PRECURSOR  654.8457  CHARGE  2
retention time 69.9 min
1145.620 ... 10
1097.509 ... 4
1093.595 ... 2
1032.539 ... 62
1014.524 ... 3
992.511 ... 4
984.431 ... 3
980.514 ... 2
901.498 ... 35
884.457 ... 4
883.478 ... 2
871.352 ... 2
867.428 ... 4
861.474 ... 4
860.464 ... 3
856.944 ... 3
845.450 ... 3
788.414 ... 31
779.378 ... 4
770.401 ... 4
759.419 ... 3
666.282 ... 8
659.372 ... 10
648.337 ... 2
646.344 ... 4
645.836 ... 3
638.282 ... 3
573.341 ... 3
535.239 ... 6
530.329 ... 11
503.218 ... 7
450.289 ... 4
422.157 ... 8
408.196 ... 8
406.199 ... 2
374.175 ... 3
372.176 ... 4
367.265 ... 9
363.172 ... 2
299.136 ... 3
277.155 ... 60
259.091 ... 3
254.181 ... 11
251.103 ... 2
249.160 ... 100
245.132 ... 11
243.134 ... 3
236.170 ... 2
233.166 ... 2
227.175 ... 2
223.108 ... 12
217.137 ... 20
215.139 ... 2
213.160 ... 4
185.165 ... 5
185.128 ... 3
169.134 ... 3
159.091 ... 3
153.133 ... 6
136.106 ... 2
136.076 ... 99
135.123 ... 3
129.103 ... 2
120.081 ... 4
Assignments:
y1: 153.13
y2: 254.18
y3: 367.27
y4: 530.33
y5: 659.37
y6: 788.41
y7: 901.50
y8: 1032.54
y9: 1145.62
b2: 277.16
b3: 408.20
y1-H2O: 135.12
y1-NH3: 136.11
y2-H2O: 236.17
y6-H2O: 770.40
y8-H2O: 1014.52
a2: 249.16
p-H2O 2+: 645.84
internal-LT: 215.14
internal-LM-CO: 217.14
internal-IE: 243.13
internal-LM: 245.13
internal-EE: 259.09
internal-IEE: 372.18
internal-MIE: 374.18
internal-EYL: 406.20
internal-EEY: 422.16
internal-MIEE: 503.22
internal-IEEY: 535.24
imm Y: 136.08
p-H2O 2+ isotope: 646.34
Proposed sequence: YLMIEEYLTK[Label:13C(6)] (prob. 0.99)
Mods: a heavy SILAC label on K10
Formula: C55[13C]6H95N11O18S
Calculated monoisotopic mass: 1307.6779 Da
Error: -0.8 ppm
Backbone bonds with an ion: 9 of 9
Protein match: BAG family molecular chaperone regulator 3 (BAG3, O95817)
Residues: 451-460
Organism: Homo sapiens
Observed mass: 1307.677 Da

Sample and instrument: The specimen is from Homo sapiens. The study asks how the E3 ligase adaptor ASB11 controls purinosome formation through ubiquitination of the purine synthesis enzyme PAICS. Cells overexpressing ASB11 (heavy SILAC) or an empty vector (light SILAC) were treated with MG132 and mixed, and ubiquitinated peptides were enriched to map ASB11 substrates. Conditions of this sample: material: kidney cells; treatment: proteasome inhibitor MG132; dose: 1 mM; time: 16 hours; medium: SILAC DMEM with 10% dialyzed fetal bovine serum; extract: K-ε-GG ubiquitin remnant peptide enrichment; method: SILAC (heavy Arg10/Lys6 vs light), Orbitrap Elite; silac mix: ASB11 overexpression (heavy) vs empty vector (light). Proteins were proteolysed with trypsin. Which fragmentation method? HCD.